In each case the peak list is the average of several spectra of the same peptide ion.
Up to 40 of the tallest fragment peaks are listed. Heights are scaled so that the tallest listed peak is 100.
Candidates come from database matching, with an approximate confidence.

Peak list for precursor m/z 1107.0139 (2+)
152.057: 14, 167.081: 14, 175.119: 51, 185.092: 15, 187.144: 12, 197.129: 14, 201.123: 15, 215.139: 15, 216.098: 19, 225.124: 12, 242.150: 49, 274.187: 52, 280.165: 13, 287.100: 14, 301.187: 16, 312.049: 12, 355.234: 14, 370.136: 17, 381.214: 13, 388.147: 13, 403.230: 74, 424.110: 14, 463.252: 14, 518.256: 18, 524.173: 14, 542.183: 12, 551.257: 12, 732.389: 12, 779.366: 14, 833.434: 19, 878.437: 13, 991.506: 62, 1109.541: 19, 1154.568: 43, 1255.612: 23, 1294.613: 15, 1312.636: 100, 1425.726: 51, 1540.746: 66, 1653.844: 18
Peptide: GNN[Deamidated]GN[Deamidated]TLDLGTYGTTTLDEVR (more likely than not, 70%); alternatively GN[Deamidated]NGN[Deamidated]TLDLGTYGTTTLDEVR (less likely, 20%); alternatively GN[Deamidated]N[Deamidated]GNTLDLGTYGTTTLDEVR (less likely, 10%)
The site of the modification is ambiguous.
What each peak is (top candidate): 175.119: y1, 274.187: y2, 403.230: y3, 518.256: y4, 732.389: y6, 833.434: y7, 991.506: y9, 1154.568: y10, 1255.612: y11, 1312.636: y12, 1425.726: y13, 1540.746: y14, 1653.844: y15, 287.100: b3, 542.183: b6-18, 187.144: int(TL-28), 197.129: int(TL-18), 215.139: int(TL)

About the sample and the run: Sample from Escherichia coli. Fragmentation was done with HCD.